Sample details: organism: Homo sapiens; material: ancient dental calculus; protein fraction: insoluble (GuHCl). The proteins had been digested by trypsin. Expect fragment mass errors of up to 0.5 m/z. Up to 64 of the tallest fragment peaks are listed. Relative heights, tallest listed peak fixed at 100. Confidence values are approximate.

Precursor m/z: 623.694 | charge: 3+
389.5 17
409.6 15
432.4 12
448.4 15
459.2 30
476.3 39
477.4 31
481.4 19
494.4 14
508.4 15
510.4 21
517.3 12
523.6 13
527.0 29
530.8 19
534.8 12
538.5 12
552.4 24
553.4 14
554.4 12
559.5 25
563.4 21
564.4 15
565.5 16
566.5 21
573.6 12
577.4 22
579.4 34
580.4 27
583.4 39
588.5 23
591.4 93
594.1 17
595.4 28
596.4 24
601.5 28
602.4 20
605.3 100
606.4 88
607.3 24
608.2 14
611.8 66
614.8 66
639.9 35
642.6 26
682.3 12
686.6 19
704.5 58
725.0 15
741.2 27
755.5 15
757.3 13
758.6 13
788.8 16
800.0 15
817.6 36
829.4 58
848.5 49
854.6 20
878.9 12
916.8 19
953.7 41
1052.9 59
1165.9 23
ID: LVELGQDVVVLLDSITR
Assignment confidence: near certain
Close rivals: none found
Modified residues: none
Chemical formula: C83H145N21O27
Calculated monoisotopic mass: 1868.0619 Da
Intensity explained: 41%
Bonds covered: 11 of 16
Identified fragments: 389.5 (y3), 476.3 (y4), 591.4 (y5), 704.5 (y6), 817.6 (y7), 916.8 (y8), 459.2 (y8(2+)), 508.4 (y9(2+)), 829.4 (y15(2+)), 878.9 (y16(2+)), 755.5 (b7), 854.6 (b8), 953.7 (b9), 1052.9 (b10), 527.0 (b10(2+)), 1165.9 (b11), 583.4 (b11(2+)), 639.9 (b12(2+)), 741.2 (b14(2+)), 848.5 (b16(2+)), 494.4 (b5-18)